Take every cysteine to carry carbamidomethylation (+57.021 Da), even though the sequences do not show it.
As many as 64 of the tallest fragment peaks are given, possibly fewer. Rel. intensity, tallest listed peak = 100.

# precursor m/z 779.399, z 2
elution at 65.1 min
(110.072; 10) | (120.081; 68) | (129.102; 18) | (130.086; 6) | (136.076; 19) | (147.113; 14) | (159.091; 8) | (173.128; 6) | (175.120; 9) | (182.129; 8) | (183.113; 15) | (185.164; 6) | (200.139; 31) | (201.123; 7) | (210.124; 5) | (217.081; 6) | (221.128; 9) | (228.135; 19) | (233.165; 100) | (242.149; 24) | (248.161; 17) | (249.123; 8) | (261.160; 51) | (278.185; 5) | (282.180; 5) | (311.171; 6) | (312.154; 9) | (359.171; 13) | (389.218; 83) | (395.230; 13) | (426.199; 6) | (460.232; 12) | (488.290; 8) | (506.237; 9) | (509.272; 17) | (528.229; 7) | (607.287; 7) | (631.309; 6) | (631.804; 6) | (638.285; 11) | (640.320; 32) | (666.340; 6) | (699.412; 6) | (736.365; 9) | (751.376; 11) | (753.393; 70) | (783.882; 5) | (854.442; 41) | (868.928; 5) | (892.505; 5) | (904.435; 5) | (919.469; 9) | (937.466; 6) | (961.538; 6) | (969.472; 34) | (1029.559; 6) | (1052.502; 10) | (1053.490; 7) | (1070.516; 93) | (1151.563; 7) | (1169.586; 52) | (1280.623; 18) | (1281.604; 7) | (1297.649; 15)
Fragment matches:
147.11,y1 +K
248.16,y2 +T
395.23,y3 +F
509.27,y4 +N
753.39,y6 +PF
854.44,y7 +T
969.47,y8 +D
1070.52,y9 +T
1169.59,y10 +V
1297.65,y11 +Q
261.16,b2 +FL
389.22,b3 +Q
488.29,b4 +V
129.10,y1-H2O
130.09,y1-NH3
736.37,y6-NH3
1052.50,y9-H2O
1053.49,y9-NH3
1151.56,y10-H2O
1280.62,y11-NH3
640.32,y11-H2O++
233.17,a2
173.13,internal VT-CO
183.11,internal VT-H2O
200.14,internal QV-CO
201.12,internal VT
217.08,internal TD
221.13,internal FT-CO
228.14,internal QV
242.15,internal LQ
249.12,internal FT
359.17,internal PFN
506.24,internal PFNF
607.29,internal PFNFT
120.08,imm. F
Best match: FLQVTDTPFNFTK (prob. 0.99)
Mods: none | Chemical formula: C74H108N16O21 | Calculated monoisotopic mass: 1556.7875 Da | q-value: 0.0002

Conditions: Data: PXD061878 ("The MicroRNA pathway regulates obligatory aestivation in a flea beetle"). The sample was obtained from Psylliodes chrysocephalus. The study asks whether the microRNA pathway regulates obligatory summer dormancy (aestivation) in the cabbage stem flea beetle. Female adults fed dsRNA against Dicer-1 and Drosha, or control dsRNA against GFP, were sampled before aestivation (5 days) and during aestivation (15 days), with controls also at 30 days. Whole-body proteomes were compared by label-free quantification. Experimental condition: material: whole body, adult females (pool of 4). Proteolysis: trypsin. Setup: Q Exactive, HCD.